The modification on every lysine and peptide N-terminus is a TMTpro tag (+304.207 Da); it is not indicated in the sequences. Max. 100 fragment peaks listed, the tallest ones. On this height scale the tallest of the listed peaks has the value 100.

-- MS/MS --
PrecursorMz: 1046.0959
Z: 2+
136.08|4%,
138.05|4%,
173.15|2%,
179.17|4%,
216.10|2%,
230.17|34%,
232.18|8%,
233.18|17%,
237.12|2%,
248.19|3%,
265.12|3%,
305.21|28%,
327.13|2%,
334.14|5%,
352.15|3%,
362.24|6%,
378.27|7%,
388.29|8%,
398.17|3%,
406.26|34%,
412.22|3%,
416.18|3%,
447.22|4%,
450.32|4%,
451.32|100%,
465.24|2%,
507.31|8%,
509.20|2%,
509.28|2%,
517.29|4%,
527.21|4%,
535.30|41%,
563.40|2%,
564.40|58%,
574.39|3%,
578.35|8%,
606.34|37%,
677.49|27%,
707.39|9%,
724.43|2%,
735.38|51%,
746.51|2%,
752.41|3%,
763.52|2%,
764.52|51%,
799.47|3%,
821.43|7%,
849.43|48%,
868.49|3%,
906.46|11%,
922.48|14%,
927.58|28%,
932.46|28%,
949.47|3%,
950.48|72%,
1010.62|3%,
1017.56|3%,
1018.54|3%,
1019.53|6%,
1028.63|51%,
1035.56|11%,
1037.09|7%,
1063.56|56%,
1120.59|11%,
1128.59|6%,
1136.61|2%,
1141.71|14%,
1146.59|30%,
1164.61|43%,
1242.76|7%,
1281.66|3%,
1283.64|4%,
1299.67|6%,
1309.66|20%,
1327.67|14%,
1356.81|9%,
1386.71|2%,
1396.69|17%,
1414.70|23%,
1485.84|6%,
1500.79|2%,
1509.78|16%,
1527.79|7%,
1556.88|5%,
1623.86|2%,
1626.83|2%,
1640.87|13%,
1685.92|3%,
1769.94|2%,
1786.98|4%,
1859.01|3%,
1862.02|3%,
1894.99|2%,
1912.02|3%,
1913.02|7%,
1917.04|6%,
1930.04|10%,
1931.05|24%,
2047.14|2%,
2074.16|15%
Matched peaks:
451.32 → y1 +K
564.40 → y2 +L
677.49 → y3 +L
764.52 → y4 +S
927.58 → y5 +Y
1028.63 → y6 +T
1141.71 → y7 +I
1242.76 → y8 +T
1356.81 → y9 +N
1485.84 → y10 +E
1556.88 → y11 +A
1685.92 → y12 +E
406.26 → b1 +T
535.30 → b2 +E
606.34 → b3 +A
735.38 → b4 +E
849.43 → b5 +N
950.48 → b6 +T
1063.56 → b7 +I
1164.61 → b8 +T
1327.67 → b9 +Y
1414.70 → b10 +S
1527.79 → b11 +L
1640.87 → b12 +L
746.51 → y4-H2O
1010.62 → y6-H2O
517.29 → b2-H2O
932.46 → b6-H2O
1146.59 → b8-H2O
1309.66 → b9-H2O
1396.69 → b10-H2O
1509.78 → b11-H2O
1623.86 → b12-NH3
378.27 → a1
507.31 → a2
578.35 → a3
707.39 → a4
821.43 → a5
922.48 → a6
1035.56 → a7
1136.61 → a8
1299.67 → a9
1386.71 → a10
1037.09 → prec-H2O 2+
216.10 → NT internal
237.12 → TY-CO internal
265.12 → TY internal
334.14 → TYS-H2O internal
352.15 → TYS internal
416.18 → AENT internal
465.24 → ITYS internal
136.08 → imm. Y
305.21 → whole tag
Candidate: TEAENTITYSLLK (firm)
Molecular formula: C81[13C]14H157N17[15N]4O30
Intensity explained: 80%
Cleavages seen: 12 of 12
Observed mass: 2090.177 Da
Order not shown by the fragments: none

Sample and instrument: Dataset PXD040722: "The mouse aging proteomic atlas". Species: Mus musculus. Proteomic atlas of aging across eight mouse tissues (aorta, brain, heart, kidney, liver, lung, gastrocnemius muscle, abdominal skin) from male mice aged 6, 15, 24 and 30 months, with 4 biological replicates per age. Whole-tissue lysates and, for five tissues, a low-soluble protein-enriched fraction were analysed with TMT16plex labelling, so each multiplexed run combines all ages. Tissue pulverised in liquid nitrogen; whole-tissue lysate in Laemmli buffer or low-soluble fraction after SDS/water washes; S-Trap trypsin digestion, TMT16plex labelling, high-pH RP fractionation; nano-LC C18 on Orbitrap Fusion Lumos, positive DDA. Sample conditions: strain: C57BL/6J; genotype: wild type; mixed in run: ages 6, 15, 24 and 30 months. Cleavage enzyme: trypsin. Spectrometer: Orbitrap Fusion Lumos.